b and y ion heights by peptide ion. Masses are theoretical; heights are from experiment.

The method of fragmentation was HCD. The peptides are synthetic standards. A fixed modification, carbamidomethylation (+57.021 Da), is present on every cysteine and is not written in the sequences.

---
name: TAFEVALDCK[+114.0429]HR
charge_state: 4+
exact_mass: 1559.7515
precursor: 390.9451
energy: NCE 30
mz_array: [173.092,175.119,312.178,320.160,357.677,415.190,449.203,471.732,507.251,548.271,554.316,556.785,714.346,829.373,942.457,1013.495]
intensity_array: [36,41,43,43,47,100,47,95,71,9,29,8,39,84,7,4]
assignment: ["b2","y1","y2","b3","y4++","y5++","b4","y6++","y7++","b5","y3","y8++","y4","y5","y6","y7"]

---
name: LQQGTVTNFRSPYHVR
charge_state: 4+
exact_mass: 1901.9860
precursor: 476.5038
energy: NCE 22
mz_array: [242.150,370.208,411.246,426.223,459.246,511.936,528.278,531.286,554.622,588.307,597.308,638.831,688.365,738.889,767.400]
intensity_array: [81,14,6,17,14,47,6,11,100,33,6,69,28,6,11]
assignment: ["b2","b3","y3","y10+++","y11+++","y13+++","b5","y8++","y14+++","y9++","y15+++","y10++","y11++","y12++","y13++"]

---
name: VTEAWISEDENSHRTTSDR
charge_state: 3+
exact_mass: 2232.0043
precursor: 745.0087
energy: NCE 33
mz_array: [175.119,201.123,330.166,401.203,478.226,537.258,579.273,587.282,601.779,659.293,723.814,767.330,823.872,916.912,952.430,1016.951,1067.475]
intensity_array: [25,16,7,11,1,6,3,6,23,11,14,100,88,61,41,30,11]
assignment: ["y1","b2","b3","b4","y4","y9++","y5","b5","y10++","y11++","y12++","y13++","y14++","y15++","y16++","y17++","y18++"]

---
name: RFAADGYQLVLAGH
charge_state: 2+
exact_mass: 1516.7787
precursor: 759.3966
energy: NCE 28
mz_array: [156.077,213.098,284.135,397.219,446.251,455.214,496.288,511.756,561.278,609.372,617.833,618.299,653.351,781.363,909.421,957.515,1022.505,1072.542,1121.574,1234.658,1305.695,1362.716]
intensity_array: [100,74,49,41,8,13,9,25,70,4,6,5,4,5,16,19,20,3,39,30,33,43]
assignment: ["y1","y2","y3","y4","b4","b8++","y5","b9++","b5","y6","b11++","b6","b12++","b7","b8","y9","b9","y10","b10","b11","b12","b13"]

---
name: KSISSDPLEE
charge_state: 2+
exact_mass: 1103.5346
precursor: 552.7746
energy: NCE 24
mz_array: [148.060,216.134,277.103,329.218,358.185,390.187,414.727,416.250,479.248,487.240,503.282,602.267,618.309,689.299,715.362,776.331,828.446,957.489]
intensity_array: [79,1,37,7,22,1,10,4,29,16,5,4,33,1,21,3,100,60]
assignment: ["y1","b2","y2","b3","b7++","y3","b8++","b4","b9++","y4","b5","y5","b6","y6","b7","y7","b8","b9"]

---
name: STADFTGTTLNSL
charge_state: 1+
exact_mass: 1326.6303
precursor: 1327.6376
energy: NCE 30
mz_array: [189.087,260.124,333.177,375.151,522.219,623.267,680.289,781.336,882.384]
intensity_array: [30,28,51,100,62,69,33,39,27]
assignment: ["b2","b3","y3","b4","b5","b6","b7","b8","b9"]

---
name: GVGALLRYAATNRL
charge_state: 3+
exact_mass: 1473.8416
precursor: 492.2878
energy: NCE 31
mz_array: [132.102,157.097,214.119,285.156,482.770,503.294,539.312,574.331,594.330,595.854,631.372,645.368,659.883,808.431]
intensity_array: [2,7,4,1,3,2,8,3,1,12,6,1,100,2]
assignment: ["y1","b2","b3","b4","y8++","y4","y9++","y5","b12++","y10++","y11++","y6","y12++","y7"]

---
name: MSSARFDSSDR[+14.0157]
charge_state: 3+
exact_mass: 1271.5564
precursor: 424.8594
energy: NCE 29
mz_array: [189.135,219.080,391.194,478.226,484.233,527.749,571.265,593.253,740.321]
intensity_array: [11,2,1,7,5,36,100,3,4]
assignment: ["y1","b2","y3","y4","y8++","y9++","y10++","y5","y6"]

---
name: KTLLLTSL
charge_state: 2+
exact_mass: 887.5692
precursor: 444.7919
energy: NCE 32
mz_array: [132.102,219.134,230.150,320.182,343.234,456.318,569.402,670.450,757.482]
intensity_array: [75,100,4,13,12,40,33,9,10]
assignment: ["y1","y2","b2","y3","b3","b4","b5","b6","b7"]

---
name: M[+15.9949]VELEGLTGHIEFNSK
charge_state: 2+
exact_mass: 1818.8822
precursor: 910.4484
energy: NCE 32
mz_array: [147.113,234.145,247.111,348.188,376.154,466.235,489.238,495.256,516.759,601.812,618.280,624.299,666.333,675.302,722.875,737.383,787.396,836.931,837.396,874.442,931.463,1032.511,1083.514,1145.595,1202.616,1325.641,1331.659,1444.743,1573.786]
intensity_array: [9,18,73,17,100,6,18,26,2,7,6,36,8,8,8,20,9,3,11,20,39,53,7,12,77,6,42,31,24]
assignment: ["y1","y2","b2","y3","b3","y8++","b4","y4","y9++","y11++","b5","y5","y12++","b6","y13++","y6","y14++","y15++","b15++","y7","y8","y9","b10","y10","y11","b12","y12","y13","y14"]

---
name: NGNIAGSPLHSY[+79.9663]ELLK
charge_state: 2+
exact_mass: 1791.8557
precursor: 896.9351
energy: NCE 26
mz_array: [147.113,172.072,260.197,286.115,399.199,470.236,502.324,662.321,697.839,710.798,754.381,767.340,811.403,823.882,832.385,839.914,961.485,969.444,1179.581,1266.613,1323.634,1394.672,1533.673,1646.757]
intensity_array: [33,9,12,50,43,11,7,26,37,12,36,10,31,10,46,31,11,32,100,15,78,77,13,12]
assignment: ["y1","b2","y2","b3","b4","b5","y4","y11++","y12++","b13++","y13++","b14++","y14++","b15++","y6","y15++","b10","y7","y9","y10","y11","y12","b14","b15"]

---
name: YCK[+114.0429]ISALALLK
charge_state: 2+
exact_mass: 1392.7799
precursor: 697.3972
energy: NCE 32
mz_array: [147.113,260.197,324.101,373.281,444.318,535.850,557.402,566.239,615.866,679.323,715.471,828.555,1021.514,1070.693]
intensity_array: [47,41,38,23,19,15,13,35,26,14,100,82,19,61]
assignment: ["y1","y2","b2","y3","y4","y9++","y5","b3","y10++","b4","y7","y8","b8","y9"]